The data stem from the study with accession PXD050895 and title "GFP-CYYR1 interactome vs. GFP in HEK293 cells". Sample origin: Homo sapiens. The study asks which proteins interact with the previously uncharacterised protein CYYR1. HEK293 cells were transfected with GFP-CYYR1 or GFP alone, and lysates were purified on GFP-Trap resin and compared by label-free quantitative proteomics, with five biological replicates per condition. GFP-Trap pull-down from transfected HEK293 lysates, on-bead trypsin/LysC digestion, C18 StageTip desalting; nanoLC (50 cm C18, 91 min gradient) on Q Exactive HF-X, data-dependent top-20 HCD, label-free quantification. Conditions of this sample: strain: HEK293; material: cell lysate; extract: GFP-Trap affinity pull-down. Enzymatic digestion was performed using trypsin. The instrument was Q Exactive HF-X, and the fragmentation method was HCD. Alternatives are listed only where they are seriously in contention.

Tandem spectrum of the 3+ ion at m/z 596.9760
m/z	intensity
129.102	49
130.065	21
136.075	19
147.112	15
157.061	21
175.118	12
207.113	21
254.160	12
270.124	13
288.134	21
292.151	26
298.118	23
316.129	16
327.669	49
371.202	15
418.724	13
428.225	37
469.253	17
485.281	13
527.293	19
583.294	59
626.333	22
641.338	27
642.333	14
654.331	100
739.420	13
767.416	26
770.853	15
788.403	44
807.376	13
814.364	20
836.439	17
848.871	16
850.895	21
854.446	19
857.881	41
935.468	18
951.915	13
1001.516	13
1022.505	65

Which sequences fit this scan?
RPSQNAISFFNVGHSK
Match probability: 0.99

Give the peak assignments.
b6 654.331; y9 1022.505; b5 583.294; b6++ 327.669; y1-H2O 129.102; y7 788.403; y4 428.225; y6 641.338; b5++ 292.151; b7 767.416; a6 626.333; b8 854.446; y5 527.293; y8 935.468; b8-H2O 836.439; b4 469.253; y1 147.112; y3 371.202; a7 739.420; b8-H2O++ 418.724; b9 1001.516; b2 254.160

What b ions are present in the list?
b2, b4, b5, b6, b7, b8 and b9.

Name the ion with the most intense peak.
For m/z 654.331, the assignment is b6: the first 6 residues (RPSQNA), charge 1+.

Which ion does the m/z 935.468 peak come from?
Assignment for m/z 935.468: y8, i.e. the last 8 residues (FFNVGHSK), charge 1+.